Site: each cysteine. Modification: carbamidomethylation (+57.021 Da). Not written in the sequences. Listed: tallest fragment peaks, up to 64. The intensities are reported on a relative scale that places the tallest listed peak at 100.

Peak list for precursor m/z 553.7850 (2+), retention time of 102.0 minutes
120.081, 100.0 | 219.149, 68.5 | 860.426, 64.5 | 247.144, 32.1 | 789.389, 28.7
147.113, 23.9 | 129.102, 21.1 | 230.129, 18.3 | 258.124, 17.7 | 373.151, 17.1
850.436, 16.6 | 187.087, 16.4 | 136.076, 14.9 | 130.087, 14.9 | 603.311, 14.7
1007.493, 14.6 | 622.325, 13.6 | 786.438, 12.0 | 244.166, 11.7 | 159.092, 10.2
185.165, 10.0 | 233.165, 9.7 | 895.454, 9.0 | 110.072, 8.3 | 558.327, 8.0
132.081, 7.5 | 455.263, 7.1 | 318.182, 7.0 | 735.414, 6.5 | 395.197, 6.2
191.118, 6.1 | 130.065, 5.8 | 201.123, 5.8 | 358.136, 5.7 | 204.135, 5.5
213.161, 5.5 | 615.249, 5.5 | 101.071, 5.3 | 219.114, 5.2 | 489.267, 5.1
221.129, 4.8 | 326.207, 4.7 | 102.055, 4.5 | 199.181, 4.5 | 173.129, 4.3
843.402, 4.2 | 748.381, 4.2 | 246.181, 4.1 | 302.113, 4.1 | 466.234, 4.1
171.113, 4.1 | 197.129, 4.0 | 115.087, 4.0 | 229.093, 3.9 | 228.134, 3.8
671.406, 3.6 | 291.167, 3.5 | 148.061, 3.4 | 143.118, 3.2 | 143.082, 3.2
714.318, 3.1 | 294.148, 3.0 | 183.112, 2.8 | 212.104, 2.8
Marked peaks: 147.11 -> y1 +K, 246.18 -> y2 +V, 489.27 -> y4 +NE, 603.31 -> y5 +N, 789.39 -> y6 +W, 395.20 -> y6(2+), 860.43 -> y7 +A, 1007.49 -> y8 +F, 247.14 -> b2 +VF, 318.18 -> b3 +A, 129.10 -> y1-H2O, 130.09 -> y1-NH3, 843.40 -> y7-NH3, 219.15 -> a2, 191.12 -> internal FA-CO, 219.11 -> internal FA, 229.09 -> internal NN, 230.13 -> internal AW-CO, 258.12 -> internal AW, 358.14 -> internal NNE, 102.06 -> imm E, 120.08 -> imm F, 159.09 -> imm W
Sequences that fit:
1) VFAWNNEVK (secure)
Chemical formula: C52H75N13O14
Precursor mass error: -0.2 ppm
Intensity explained: 63%
Taxon: Homo sapiens
Measured neutral mass: 1105.555 Da
Order not shown by the fragments: N6-E7

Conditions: Organism(s): Homo sapiens. Sample details: method: Q Exactive, LC-MS/MS. Peptide fragmentation: HCD.